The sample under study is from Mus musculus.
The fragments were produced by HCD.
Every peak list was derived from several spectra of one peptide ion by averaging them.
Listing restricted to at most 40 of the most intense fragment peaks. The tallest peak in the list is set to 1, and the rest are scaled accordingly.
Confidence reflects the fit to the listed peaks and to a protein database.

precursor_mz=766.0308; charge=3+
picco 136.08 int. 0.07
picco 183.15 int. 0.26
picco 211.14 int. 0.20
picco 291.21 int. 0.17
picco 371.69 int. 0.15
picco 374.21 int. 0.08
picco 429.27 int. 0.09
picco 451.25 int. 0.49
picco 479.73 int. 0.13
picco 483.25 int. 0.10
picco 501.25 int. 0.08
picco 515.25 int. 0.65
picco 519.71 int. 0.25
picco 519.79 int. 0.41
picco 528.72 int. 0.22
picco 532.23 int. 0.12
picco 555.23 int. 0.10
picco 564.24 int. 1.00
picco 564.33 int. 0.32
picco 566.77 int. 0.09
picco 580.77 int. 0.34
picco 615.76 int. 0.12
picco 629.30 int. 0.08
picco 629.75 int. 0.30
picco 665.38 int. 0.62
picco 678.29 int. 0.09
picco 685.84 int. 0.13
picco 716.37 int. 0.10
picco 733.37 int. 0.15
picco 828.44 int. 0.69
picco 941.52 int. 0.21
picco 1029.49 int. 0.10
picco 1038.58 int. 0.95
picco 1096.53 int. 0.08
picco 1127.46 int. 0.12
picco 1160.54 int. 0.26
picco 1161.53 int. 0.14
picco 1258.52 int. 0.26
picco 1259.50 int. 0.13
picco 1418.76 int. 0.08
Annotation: 136.08 is Y immonium, 183.15 is internal PL-28, 211.14 is internal PL, 291.21 is y1, 371.69 is b5-98^2+, 374.21 is internal PLY, 429.27 is b2, 451.25 is y2, 479.73 is b7-98^2+, 515.25 is b8-98^2+, 519.71 is b7-18^2+, 519.79 is y7^2+, 528.72 is b7^2+, 555.23 is b8-18^2+, 564.24 is b8^2+, 564.33 is y3, 580.77 is b9-98^2+, 629.30 is b10-98^2+, 665.38 is y4, 678.29 is b10^2+, 685.84 is b11-98^2+, 733.37 is p-98^3+, 828.44 is y5, 941.52 is y6, 1029.49 is b8-98, 1038.58 is y7, 1127.46 is b8, 1160.54 is b9-98, 1161.53 is b9-98 isotope
Proposed peptides:
1. [iTRAQ4plex]-RQPS[Phospho]M[Oxidation]SEAMPLYTLC[Carbamidomethyl]K[iTRAQ4plex]: 0.80
2. [iTRAQ4plex]-RQPSM[Oxidation]S[Phospho]EAMPLYTLC[Carbamidomethyl]K[iTRAQ4plex]: 0.20